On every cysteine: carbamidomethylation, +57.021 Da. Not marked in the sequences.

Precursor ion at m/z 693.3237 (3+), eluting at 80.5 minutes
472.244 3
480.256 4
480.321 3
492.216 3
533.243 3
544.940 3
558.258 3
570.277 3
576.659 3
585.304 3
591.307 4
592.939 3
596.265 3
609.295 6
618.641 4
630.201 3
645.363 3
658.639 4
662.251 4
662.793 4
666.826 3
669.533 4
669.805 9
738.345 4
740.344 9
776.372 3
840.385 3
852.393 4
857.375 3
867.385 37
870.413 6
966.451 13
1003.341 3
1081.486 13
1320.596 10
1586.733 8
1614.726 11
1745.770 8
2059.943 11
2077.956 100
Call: PRPEEEEVDKEFEMWK 99%
Mods: none
Elemental formula: C92H136N22O31S
Calculated monoisotopic mass: 2076.9463 Da
Error: +1.4 ppm
Intensity explained: 70%
Cleavages seen: 9 of 15
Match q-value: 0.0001
Order taken from the database: P1-E4, K10-E11, F12-E13, W15-K16
Explained peaks: y_5 740.344; b_4 480.256; b_5 +E 609.295; b_6 +E 738.345; b_7 +E 867.385; b_8 +V 966.451; b_9 +D 1081.486; b_11++ +KE 669.805; b_13 +FE 1614.726; b_14 +M 1745.770; b_11-H2O 1320.596; a_13 1586.733; precursor 2077.956; int. EVDK 472.244

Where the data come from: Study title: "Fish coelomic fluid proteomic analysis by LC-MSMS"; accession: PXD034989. Protein digestion was performed with trypsin. Acquired on timsTOF Pro.